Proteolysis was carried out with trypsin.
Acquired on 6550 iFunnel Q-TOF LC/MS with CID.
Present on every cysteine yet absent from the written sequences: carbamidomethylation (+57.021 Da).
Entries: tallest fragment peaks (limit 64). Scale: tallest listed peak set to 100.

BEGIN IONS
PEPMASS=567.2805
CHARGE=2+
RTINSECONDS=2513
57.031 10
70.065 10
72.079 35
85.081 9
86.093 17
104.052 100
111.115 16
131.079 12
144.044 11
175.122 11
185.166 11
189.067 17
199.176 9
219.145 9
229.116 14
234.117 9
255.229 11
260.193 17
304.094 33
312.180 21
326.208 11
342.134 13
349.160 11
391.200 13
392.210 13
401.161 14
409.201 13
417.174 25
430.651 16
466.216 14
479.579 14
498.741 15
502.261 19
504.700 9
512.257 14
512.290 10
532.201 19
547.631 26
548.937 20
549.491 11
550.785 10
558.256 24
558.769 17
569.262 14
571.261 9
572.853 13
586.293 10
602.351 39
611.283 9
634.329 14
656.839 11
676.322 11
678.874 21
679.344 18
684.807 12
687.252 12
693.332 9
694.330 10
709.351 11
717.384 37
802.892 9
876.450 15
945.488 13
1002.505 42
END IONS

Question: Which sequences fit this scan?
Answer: MGDIDPLTGSK (very high)

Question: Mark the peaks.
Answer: 70.065 [immonium P] | 86.093 [immonium L/I] | 104.052 [immonium M] | 189.067 [b2] | 304.094 [b3] | 392.210 [y4] | 417.174 [b4] | 532.201 [b5] | 558.769 [prec-NH3++] | 602.351 [y6] | 717.384 [y7] | 945.488 [y9] | 1002.505 [y10]

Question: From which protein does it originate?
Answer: Peroxidase (L484_002213, W9QCN8, Morus notabilis), residues 305 to 315.

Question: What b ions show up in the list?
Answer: b2, b3, b4 and b5.